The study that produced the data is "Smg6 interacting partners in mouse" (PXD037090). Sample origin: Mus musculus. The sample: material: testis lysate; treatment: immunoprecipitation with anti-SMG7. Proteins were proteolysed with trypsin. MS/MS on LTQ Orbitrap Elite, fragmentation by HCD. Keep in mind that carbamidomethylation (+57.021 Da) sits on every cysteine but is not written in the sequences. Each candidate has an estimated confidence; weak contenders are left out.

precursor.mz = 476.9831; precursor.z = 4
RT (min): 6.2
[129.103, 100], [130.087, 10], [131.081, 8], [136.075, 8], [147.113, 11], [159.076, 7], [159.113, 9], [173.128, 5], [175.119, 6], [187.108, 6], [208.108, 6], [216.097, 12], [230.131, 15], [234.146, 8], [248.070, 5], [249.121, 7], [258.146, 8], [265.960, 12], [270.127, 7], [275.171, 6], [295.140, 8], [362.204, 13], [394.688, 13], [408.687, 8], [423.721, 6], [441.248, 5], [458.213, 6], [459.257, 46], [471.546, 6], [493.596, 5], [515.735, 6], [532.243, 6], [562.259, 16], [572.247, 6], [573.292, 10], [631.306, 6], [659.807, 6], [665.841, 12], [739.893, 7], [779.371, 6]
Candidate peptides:
- GTKYDNHVDSSKNPSQK (0.99)
Monoisotopic mass: 1903.9024 Da
Error: +0.5 ppm
Intensity explained: 59%
Cleavages seen: 9 of 16
Protein's organism: Mus musculus
Stretches of unproven order: G1-T2, K3-H7, S10-K12
Ions assigned:
y1-18 129.103
y1-17 130.087
a2 131.081
imm Y 136.075
y1 147.113
b2 159.076
y4^2 230.131
y2-17 258.146
y2 275.171
y3 362.204
b7^2 408.687
y4-18 441.248
b8^2 458.213
y4 459.257
b9^2 515.735
y5 573.292